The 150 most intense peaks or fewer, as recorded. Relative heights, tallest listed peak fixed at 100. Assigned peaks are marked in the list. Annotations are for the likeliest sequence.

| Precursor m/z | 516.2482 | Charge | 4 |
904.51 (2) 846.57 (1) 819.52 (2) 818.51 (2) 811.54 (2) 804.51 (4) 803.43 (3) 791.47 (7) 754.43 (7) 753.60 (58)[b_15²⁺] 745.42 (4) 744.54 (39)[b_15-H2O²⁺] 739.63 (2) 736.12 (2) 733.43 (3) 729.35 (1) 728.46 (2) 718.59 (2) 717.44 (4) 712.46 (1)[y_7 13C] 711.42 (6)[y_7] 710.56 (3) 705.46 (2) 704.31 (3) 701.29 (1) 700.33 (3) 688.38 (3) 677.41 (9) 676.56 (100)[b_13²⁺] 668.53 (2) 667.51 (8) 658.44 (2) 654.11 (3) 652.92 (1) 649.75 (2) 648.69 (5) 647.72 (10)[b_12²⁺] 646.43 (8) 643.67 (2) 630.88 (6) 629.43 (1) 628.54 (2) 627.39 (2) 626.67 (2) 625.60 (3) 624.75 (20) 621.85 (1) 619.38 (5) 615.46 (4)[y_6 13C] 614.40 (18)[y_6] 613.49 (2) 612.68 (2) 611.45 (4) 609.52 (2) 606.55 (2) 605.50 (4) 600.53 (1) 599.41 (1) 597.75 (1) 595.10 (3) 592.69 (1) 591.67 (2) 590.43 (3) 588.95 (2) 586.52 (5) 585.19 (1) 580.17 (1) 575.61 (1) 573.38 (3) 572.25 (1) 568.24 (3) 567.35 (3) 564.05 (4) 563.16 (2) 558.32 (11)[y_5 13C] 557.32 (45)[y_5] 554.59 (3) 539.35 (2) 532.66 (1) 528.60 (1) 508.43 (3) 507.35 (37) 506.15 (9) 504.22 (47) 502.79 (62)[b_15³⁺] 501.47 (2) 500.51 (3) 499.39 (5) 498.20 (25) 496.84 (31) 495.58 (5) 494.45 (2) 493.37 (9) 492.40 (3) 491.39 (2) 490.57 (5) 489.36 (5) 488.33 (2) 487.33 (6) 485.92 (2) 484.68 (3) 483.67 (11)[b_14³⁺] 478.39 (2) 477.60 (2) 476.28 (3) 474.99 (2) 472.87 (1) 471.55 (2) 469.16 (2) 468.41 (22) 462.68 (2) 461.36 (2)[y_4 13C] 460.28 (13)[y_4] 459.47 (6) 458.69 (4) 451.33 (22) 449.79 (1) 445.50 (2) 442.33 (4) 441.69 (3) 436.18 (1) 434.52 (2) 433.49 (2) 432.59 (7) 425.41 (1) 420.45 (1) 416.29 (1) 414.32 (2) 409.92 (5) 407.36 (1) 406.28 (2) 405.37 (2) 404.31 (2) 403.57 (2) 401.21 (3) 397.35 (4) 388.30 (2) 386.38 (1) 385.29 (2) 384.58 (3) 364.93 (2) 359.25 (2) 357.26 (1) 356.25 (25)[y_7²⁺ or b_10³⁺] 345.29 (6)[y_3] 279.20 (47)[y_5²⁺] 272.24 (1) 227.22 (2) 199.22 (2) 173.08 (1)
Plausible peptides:
* TADSHLGHVFNDGPGPN(+0.98)GLR - 0.98
Mods: deamidation on N17
Precursor error: -1.3 ppm
Matched intensity: 45%
Protein match: Peptide methionine sulfoxide reductase MsrB (msrB, P54155)
Order taken from the database: T1-D12, G18-R20

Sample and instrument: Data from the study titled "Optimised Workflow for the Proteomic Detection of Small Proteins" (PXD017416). The sample material stems from Bacillus subtilis subsp. subtilis str. 168. Experimental condition: strain: 168 trp+; material: cells (intracellular proteins); extract: Arg-C digest; method: LTQ Orbitrap Elite, CID. Acquired with CID fragmentation. Fragment tolerance: 0.5 m/z.